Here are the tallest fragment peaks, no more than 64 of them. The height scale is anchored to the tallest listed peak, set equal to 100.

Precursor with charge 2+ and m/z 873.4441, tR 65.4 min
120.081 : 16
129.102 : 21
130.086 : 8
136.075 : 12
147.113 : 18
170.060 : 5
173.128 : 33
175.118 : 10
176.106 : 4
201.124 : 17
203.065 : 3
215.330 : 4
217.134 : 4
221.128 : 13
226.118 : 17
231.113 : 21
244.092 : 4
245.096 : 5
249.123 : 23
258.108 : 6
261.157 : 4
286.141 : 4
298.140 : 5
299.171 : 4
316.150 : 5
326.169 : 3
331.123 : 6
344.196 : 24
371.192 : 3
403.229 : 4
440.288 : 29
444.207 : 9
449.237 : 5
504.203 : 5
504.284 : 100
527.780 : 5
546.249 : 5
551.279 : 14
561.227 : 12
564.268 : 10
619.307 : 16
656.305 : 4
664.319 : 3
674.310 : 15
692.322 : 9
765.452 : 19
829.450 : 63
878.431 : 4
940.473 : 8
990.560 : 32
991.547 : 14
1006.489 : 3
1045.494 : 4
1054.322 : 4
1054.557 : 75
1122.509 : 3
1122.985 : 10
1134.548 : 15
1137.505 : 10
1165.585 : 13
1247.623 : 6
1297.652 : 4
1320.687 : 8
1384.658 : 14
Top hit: FTISDQPQPIDPM[+15.9949]LK (prob. 99%)
Formula: C78H124N18O25S
Theoretical neutral mass: 1744.8706 Da
Precursor error: +1.8 ppm
Share of listed intensity explained: 80%
Bonds covered: 9 of 14
Precursor neutral mass: 1744.874 Da
Residues the ladder does not order: F1-T2, P7-Q8, P9-I10, P12-L14
Ions assigned:
mz,ion
120.08,imm. F
129.10,y1-18
130.09,y1-17
147.11,y1
173.13,int. IS-28
201.12,int. IS
203.07,int. SD
221.13,a2
226.12,int. QP
231.11,b2-18
244.09,int. DQ
245.10,int. PM[+15.9949]
249.12,b2
298.14,int. ISD-18
316.15,int. ISD
326.17,int. PID
331.12,int. SDQ
344.20,b3-18
440.29,y4-64
444.21,int. ISDQ
449.24,b4
504.28,y4
527.78,y9^2+
546.25,b5-18
551.28,int. PQPID
564.27,b5
619.31,y5
674.31,b6-18
692.32,b6
765.45,y7-64
829.45,y7
940.47,y8-17
990.56,y9-64
1054.56,y9
1165.59,y10-17
1297.65,y11
1384.66,y12
Probably mixed in: ADALQIGAAQFEQQAGK, charge 2, m/z 873.44; its peaks: b3 258.11, b4 371.19, y4 403.23, y9 1006.49, y11 1134.55

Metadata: The sample under study is from Nasonia vitripennis. The protease here was trypsin. Instrument | Q Exactive HF.